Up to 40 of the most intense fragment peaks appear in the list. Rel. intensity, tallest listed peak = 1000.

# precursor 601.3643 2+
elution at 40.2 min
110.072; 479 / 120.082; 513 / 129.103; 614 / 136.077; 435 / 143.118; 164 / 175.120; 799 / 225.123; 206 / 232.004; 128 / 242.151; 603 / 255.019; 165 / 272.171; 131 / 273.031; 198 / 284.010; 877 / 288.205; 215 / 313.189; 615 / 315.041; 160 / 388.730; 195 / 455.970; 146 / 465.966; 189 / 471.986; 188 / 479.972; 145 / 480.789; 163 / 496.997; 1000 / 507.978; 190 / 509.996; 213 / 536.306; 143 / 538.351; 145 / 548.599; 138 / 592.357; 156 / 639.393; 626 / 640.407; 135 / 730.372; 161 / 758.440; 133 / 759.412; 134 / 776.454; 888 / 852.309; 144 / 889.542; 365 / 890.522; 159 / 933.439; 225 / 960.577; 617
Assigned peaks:
ion	m/z
y(1) +R	175.120
y(2) +L	288.205
y(4) +LH	538.351
y(5) +T	639.393
y(6) +H	776.454
y(6)^2	388.730
y(7) +L	889.542
y(8) +A	960.577
y(8)^2	480.789
b(2) +LQ	242.151
b(3) +A	313.189
y(6)-H2O	758.440
y(9)-NH3^2	536.306
b(2)-NH3	225.123
parent-H2O^2	592.357
H immonium	110.072
Candidate peptides:
#1 LQALHTLHLR 0.99
Modified residues: none
Precursor mass error: +4.1 ppm
Matched intensity: 49%
Backbone bonds with an ion: 7 of 9
From protein: Calpain-5 (CAPN5, O15484)
Position in protein: 604-613

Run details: Taxonomy: Homo sapiens. Fragmentation was done with HCD.